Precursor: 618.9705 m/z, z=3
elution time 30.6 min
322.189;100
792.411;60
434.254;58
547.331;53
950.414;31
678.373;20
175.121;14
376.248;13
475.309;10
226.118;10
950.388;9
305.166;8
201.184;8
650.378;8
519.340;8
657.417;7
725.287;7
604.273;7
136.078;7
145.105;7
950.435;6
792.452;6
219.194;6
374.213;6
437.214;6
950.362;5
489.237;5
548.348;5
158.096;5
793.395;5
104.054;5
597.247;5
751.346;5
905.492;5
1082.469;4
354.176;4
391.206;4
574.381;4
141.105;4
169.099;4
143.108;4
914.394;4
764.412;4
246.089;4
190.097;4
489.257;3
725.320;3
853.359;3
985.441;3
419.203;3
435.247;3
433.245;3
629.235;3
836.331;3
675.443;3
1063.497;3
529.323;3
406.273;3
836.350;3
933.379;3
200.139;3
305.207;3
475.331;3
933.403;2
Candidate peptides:
- [iTRAQ8plex]-ELMNLPQQC[Carbamidomethyl]N[Deamidated]FR: 99%
Modified residues: an iTRAQ 8-plex tag on the N-terminus, carbamidomethylation on C9 and deamidation on N10
Error: -9.4 ppm
Neutral mass: 1853.890 Da
Marked peaks: 175.121 y1, 322.189 y2, 437.214 y3, 597.247 y4, 853.359 y6, 950.414 y7, 1063.497 y8, 434.254 b1, 547.331 b2, 678.373 b3, 792.411 b4, 905.492 b5, 305.166 y2-NH3, 419.203 y3-H2O, 836.331 y6-NH3, 933.379 y7-NH3, 529.323 b2-H2O, 519.340 a2, 650.378 a3, 226.118 int PQ, 246.089 int MN, 354.176 int PQQ, 629.235 int PQQC[Carbamidomethyl]N[Deamidated], 104.054 immonium M

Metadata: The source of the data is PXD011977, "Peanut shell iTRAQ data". Sample species: Arachis hypogaea. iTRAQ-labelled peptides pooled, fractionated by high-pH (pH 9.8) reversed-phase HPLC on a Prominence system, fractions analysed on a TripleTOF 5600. The sample: run type: fraction series; material: shell; extract: high-pH reversed-phase peptide fraction; itraq channels: mixed treatment conditions. Peptides were produced with trypsin as the protease. MS used: TripleTOF 5600.